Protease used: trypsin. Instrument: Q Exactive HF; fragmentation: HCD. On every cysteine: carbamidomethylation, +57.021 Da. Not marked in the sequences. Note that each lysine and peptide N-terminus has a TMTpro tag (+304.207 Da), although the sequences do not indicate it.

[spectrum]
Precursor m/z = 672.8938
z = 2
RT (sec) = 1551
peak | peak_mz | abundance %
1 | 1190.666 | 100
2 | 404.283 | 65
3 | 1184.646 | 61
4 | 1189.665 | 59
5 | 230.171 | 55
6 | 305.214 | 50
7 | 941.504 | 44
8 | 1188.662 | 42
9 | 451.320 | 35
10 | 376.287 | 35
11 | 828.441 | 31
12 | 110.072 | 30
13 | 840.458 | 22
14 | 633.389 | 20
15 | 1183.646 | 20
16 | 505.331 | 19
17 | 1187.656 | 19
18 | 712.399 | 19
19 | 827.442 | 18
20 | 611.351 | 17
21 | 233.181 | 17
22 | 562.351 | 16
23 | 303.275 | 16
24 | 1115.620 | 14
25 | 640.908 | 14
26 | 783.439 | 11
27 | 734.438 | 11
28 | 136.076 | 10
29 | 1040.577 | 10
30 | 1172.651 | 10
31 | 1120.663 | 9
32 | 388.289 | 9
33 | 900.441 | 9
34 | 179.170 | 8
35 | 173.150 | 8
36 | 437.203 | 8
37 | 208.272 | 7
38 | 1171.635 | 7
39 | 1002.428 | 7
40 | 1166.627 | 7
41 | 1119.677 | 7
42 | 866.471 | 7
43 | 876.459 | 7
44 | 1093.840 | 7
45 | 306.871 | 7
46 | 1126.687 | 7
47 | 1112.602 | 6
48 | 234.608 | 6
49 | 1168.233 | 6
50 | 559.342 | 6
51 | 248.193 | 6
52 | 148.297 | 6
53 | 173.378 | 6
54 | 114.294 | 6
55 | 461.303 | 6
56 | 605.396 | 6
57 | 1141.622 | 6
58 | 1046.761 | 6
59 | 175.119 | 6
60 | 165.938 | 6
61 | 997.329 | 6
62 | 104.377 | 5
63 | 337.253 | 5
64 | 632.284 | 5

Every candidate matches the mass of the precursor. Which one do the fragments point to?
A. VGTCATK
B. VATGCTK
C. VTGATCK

C
Match counts for b and y ions: 6 for A, 5 for B and 11 for C.

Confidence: secure
Identified fragments: y1 451.320, y2 611.351, y3 712.399, y4 783.439, y5 840.458, y6 941.504, b1 404.283, b2 505.331, b3 562.351, b4 633.389, b5 734.438, b6-18 876.459, a1 376.287, a4 605.396, whole tag 305.214